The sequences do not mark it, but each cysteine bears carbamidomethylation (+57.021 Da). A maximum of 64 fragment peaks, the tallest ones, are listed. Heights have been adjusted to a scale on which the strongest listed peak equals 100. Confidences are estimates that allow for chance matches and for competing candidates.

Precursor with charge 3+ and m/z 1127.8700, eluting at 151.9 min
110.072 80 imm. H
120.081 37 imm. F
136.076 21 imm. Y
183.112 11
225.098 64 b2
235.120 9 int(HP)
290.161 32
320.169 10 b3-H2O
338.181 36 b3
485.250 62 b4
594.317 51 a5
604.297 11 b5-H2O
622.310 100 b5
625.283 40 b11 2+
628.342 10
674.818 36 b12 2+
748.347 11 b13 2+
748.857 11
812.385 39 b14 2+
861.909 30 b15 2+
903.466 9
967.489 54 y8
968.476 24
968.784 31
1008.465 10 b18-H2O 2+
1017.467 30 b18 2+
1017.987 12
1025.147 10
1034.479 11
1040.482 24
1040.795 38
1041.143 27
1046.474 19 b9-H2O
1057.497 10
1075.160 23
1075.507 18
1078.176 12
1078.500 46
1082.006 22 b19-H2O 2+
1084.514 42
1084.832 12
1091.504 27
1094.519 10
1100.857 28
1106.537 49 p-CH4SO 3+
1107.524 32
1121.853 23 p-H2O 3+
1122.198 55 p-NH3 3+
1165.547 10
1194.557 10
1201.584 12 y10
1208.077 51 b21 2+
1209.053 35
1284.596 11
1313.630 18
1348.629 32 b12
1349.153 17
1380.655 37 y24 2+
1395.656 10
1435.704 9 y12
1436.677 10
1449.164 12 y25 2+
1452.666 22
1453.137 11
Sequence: HSLFHPEDTGQVFQVSHSFPHPLYDM[+15.9949]SLL (90%)
Modifications: oxidation on M26 | Chemical formula: C155H221N39O45S | Mass error: -1.3 ppm | Intensity explained: 61% | Bond coverage: 13 of 28 | Protein match: Prostate-specific antigen (KLK3, P07288) | Protein positions: 78-106 | Protein's organism: Homo sapiens | Observed mass: 3380.588 Da | Residues whose order the peaks leave open: H1-S2, P6-Q11, S16-H17, P20-H21, P22-L29

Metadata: Sample from Homo sapiens. The sample: material: prostate tissue, formalin-fixed paraffin-embedded; method: Super-SILAC spike-in standard, SAX fractionation, Q Exactive; extract: whole cell protein extract, FASP digest. The experiment used HCD for fragmentation.